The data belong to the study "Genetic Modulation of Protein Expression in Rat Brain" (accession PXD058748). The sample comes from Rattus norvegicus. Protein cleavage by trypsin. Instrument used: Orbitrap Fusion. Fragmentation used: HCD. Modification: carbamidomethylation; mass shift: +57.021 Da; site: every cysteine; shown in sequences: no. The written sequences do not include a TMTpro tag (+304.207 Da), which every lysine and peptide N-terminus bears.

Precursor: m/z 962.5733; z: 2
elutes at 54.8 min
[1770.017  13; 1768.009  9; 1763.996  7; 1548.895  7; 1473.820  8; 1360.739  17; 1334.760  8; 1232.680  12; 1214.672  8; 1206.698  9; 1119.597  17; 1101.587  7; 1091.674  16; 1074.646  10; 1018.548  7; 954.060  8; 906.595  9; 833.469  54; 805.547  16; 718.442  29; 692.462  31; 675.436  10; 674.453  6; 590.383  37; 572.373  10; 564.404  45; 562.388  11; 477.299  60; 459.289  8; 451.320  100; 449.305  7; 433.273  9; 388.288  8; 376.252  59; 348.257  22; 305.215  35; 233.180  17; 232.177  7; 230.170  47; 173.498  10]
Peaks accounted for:
cleaved tag	305.215
a1	348.257
b1	376.252
a2	449.305
y1	451.320
b2-H2O	459.289
b2	477.299
a3	562.388
y2	564.404
b3-H2O	572.373
b3	590.383
y3-H2O	674.453
y3-NH3	675.436
y3	692.462
b4	718.442
y4	805.547
b5	833.469
y5	906.595
prec-NH3²⁺	954.060
b7	1018.548
y7-NH3	1074.646
y7	1091.674
b8-H2O	1101.587
b8	1119.597
y8	1206.698
b9-H2O	1214.672
b9	1232.680
y9	1334.760
b10	1360.739
b11	1473.820
y11	1548.895
Putative IDs: {"ATIQDQGTLQIK": "almost certain"}
Modifications: only the fixed ones
Theoretical neutral mass: 1923.1286 Da
Matched intensity: 84%
Cleavages seen: 10 of 11
Source protein: Roundabout guidance receptor 2 (Robo2, A0ABK0LCL0)
Measured neutral mass: 1923.132 Da
Order taken from the database: Q6-G7